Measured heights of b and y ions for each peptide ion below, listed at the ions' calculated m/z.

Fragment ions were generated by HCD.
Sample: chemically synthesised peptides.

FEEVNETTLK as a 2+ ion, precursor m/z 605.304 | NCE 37
- 147.113 (240) [y1]
- 260.197 (200) [y2]
- 277.118 (1000) [b2]
- 361.245 (350) [y3]
- 406.161 (230) [b3]
- 462.292 (410) [y4]
- 591.335 (190) [y5]
- 705.378 (510) [y6]
- 804.446 (310) [y7]
- 933.489 (490) [y8]
- 1062.531 (150) [y9]

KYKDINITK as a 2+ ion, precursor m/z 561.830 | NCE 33
- 147.113 (750) [y1]
- 248.160 (675) [y2]
- 292.166 (275) [b2]
- 361.245 (100) [y3]
- 381.711 (25) [b6++]
- 416.250 (125) [y7++]
- 420.261 (100) [b3]
- 438.253 (25) [b7++]
- 475.287 (250) [y4]
- 488.777 (50) [b8++]
- 497.782 (125) [y8++]
- 535.287 (100) [b4]
- 588.372 (325) [y5]
- 648.372 (75) [b5]
- 703.398 (575) [y6]
- 762.414 (300) [b6]
- 831.493 (1000) [y7]
- 875.499 (275) [b7]
- 976.546 (150) [b8]
- 994.557 (800) [y8]

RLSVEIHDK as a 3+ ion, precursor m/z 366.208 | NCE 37
- 147.113 (110) [y1]
- 200.103 (110) [y3++]
- 256.645 (20) [y4++]
- 262.140 (390) [y2]
- 270.192 (440) [b2]
- 357.224 (1000) [b3]
- 399.199 (500) [y3]
- 456.293 (330) [b4]
- 512.283 (60) [y4]
- 585.336 (350) [b5]
- 641.325 (30) [y5]
- 698.420 (30) [b6]

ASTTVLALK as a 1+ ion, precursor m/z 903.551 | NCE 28
- 147.113 (100) [y1]
- 260.197 (160) [y2]
- 331.234 (740) [y3]
- 361.172 (190) [b4]
- 444.318 (1000) [y4]
- 460.240 (490) [b5]
- 543.386 (220) [y5]
- 573.324 (560) [b6]
- 644.361 (750) [b7]
- 745.482 (130) [y7]
- 757.445 (250) [b8]
- 832.514 (30) [y8]

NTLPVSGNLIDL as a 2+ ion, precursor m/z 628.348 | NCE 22
- 132.102 (435) [y1]
- 216.098 (188) [b2]
- 247.129 (1000) [y2]
- 329.182 (319) [b3]
- 360.213 (116) [y3]
- 426.235 (58) [b4]
- 525.303 (159) [b5]
- 644.361 (58) [y6]
- 731.393 (159) [y7]
- 783.400 (174) [b8]
- 896.484 (609) [b9]
- 927.515 (536) [y9]
- 1009.568 (449) [b10]
- 1040.599 (72) [y10]
- 1124.595 (304) [b11]

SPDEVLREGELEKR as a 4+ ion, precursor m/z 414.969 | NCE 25
- 175.119 (40) [y1]
- 185.092 (110) [b2]
- 273.174 (90) [y4++]
- 300.119 (30) [b3]
- 303.214 (100) [y2]
- 366.206 (20) [y6++]
- 377.216 (20) [y9+++]
- 410.238 (80) [y10+++]
- 432.257 (60) [y3]
- 453.253 (110) [y11+++]
- 491.595 (820) [y12+++]
- 494.919 (20) [b13+++]
- 508.778 (40) [y8++]
- 523.946 (1000) [y13+++]
- 545.341 (50) [y4]
- 556.765 (20) [b10++]
- 565.320 (210) [y9++]
- 614.854 (330) [y10++]
- 679.375 (120) [y11++]
- 731.405 (10) [y6]
- 736.889 (180) [y12++]

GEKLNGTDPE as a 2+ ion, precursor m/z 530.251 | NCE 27
- 148.060 (20) [y1]
- 187.071 (40) [b2]
- 245.113 (1000) [y2]
- 315.166 (20) [b3]
- 360.140 (120) [y3]
- 408.198 (30) [b8++]
- 428.250 (70) [b4]
- 542.293 (80) [b5]
- 599.315 (20) [b6]
- 632.252 (20) [y6]
- 700.362 (40) [b7]
- 815.389 (560) [b8]
- 873.431 (50) [y8]

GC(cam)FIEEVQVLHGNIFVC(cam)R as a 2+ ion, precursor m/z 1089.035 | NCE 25
- 175.119 (130) [y1]
- 218.059 (120) [b2]
- 335.150 (250) [y2]
- 365.128 (290) [b3]
- 434.218 (140) [y3]
- 478.212 (120) [b4]
- 581.286 (210) [y4]
- 607.254 (100) [b5]
- 671.856 (40) [y11++]
- 694.370 (30) [y5]
- 721.390 (120) [y12++]
- 736.297 (230) [b6]
- 785.912 (50) [y13++]
- 808.413 (140) [y6]
- 835.365 (280) [b7]
- 850.433 (130) [y14++]
- 865.435 (960) [y7]
- 906.975 (140) [y15++]
- 963.424 (160) [b8]
- 980.509 (130) [y16++]
- 1002.494 (1000) [y8]
- 1062.492 (340) [b9]
- 1115.578 (820) [y9]
- 1175.577 (220) [b10]
- 1214.646 (400) [y10]
- 1312.635 (400) [b11]
- 1342.705 (540) [y11]
- 1369.657 (50) [b12]
- 1441.773 (260) [y12]
- 1483.700 (60) [b13]
- 1570.816 (100) [y13]
- 1596.784 (130) [b14]
- 1699.858 (110) [y14]
- 1842.921 (40) [b16]

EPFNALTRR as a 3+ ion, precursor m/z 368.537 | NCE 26
- 175.119 (60) [y1]
- 216.638 (20) [y3++]
- 273.180 (80) [y4++]
- 308.698 (250) [y5++]
- 365.720 (640) [y6++]
- 432.268 (20) [y3]
- 439.254 (1000) [y7++]
- 487.780 (40) [y8++]
- 545.352 (10) [y4]

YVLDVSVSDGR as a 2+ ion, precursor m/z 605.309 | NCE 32
- 175.119 (40) [y1]
- 232.140 (310) [y2]
- 263.139 (580) [b2]
- 347.167 (30) [y3]
- 360.188 (10) [y7++]
- 376.223 (30) [b3]
- 434.199 (220) [y4]
- 474.243 (10) [y9++]
- 491.250 (130) [b4]
- 533.268 (230) [y5]
- 590.318 (20) [b5]
- 620.300 (610) [y6]
- 677.350 (10) [b6]
- 719.368 (500) [y7]
- 834.395 (470) [y8]
- 947.479 (1000) [y9]
- 1046.548 (70) [y10]

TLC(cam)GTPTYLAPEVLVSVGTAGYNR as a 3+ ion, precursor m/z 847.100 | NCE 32
- 175.119 (210) [y1]
- 215.139 (90) [b2]
- 432.191 (60) [b4]
- 509.247 (310) [y4]
- 533.239 (100) [b5]
- 580.284 (180) [y5]
- 681.331 (300) [y6]
- 738.353 (1000) [y7]
- 837.421 (280) [y8]
- 894.403 (110) [b8]
- 924.453 (750) [y9]
- 1007.487 (60) [b9]
- 1023.522 (310) [y10]
- 1078.524 (330) [b10]
- 1136.606 (170) [y11]
- 1403.688 (110) [b13]
- 1461.770 (140) [y14]

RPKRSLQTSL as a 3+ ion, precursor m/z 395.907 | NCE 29
- 132.102 (490) [y1]
- 219.134 (240) [y2]
- 254.161 (10) [b2]
- 269.682 (10) [b4++]
- 313.198 (20) [b5++]
- 320.182 (20) [y3]
- 369.740 (50) [b6++]
- 433.770 (470) [b7++]
- 466.780 (70) [y8++]
- 484.293 (490) [b8++]
- 527.809 (1000) [b9++]

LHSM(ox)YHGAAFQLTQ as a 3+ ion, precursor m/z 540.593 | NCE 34
- 147.076 (1000) [y1]
- 248.124 (550) [y2]
- 251.150 (620) [b2]
- 338.182 (40) [b3]
- 393.174 (50) [b6++]
- 421.684 (120) [b7++]
- 457.203 (370) [b8++]
- 485.218 (30) [b4]
- 492.721 (940) [b9++]
- 566.256 (350) [b10++]
- 630.285 (340) [b11++]
- 648.281 (30) [b5]
- 686.827 (10) [b12++]
- 785.340 (40) [b6]
- 842.361 (10) [b7]
- 913.398 (40) [b8]
- 984.436 (70) [b9]
- 1131.504 (110) [b10]
- 1259.563 (40) [b11]

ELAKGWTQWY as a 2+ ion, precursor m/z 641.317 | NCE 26
- 182.081 (500) [y1]
- 243.134 (130) [b2]
- 314.171 (40) [b3]
- 368.160 (920) [y2]
- 442.266 (30) [b4]
- 457.740 (60) [b8++]
- 496.219 (60) [y3]
- 499.287 (20) [b5]
- 550.780 (160) [b9++]
- 597.267 (60) [y4]
- 685.367 (140) [b6]
- 786.414 (100) [b7]
- 840.367 (10) [y6]
- 914.473 (1000) [b8]
- 968.462 (60) [y7]
- 1039.500 (190) [y8]
- 1100.552 (130) [b9]